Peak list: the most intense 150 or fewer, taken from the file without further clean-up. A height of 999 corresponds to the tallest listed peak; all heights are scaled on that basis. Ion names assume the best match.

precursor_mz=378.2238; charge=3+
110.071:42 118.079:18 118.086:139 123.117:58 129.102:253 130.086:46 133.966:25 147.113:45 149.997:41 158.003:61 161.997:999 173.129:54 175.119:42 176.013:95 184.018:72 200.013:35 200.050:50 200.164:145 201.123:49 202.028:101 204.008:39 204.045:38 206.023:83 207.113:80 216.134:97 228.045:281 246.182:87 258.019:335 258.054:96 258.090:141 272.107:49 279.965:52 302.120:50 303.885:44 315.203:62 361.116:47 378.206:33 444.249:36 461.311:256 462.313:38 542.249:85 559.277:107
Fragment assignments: 147.113 y1 | 246.182 y2 | 461.311 y4 | 444.249 b4 | 559.277 b5 | 129.102 y1-18 | 130.086 y1-17 | 542.249 b5-17 | 462.313 y4 13C
Ranked matches:
1. KVTDDISKVK 90%
Mods: none; Molecular formula: C49H89N13O17; Theoretical neutral mass: 1131.6499 Da; Intensity explained: 21%; Order taken from the database: K1-D4, S7-K8

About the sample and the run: The sample is from Mus musculus. Tibialis anterior muscles pooled per group (3-6 mice), proteins extracted and trypsin digested, diGly (K-ε-GG) peptides enriched with the PTMScan Ubiquitin Remnant Motif kit, LC-MS/MS on Orbitrap Fusion Lumos. Recorded for this sample: material: tibialis anterior muscle (pooled); extract: diGly (K-ε-GG) ubiquitin remnant peptide enrichment. Proteins were proteolysed with trypsin. Acquisition: HCD on Orbitrap Fusion Lumos.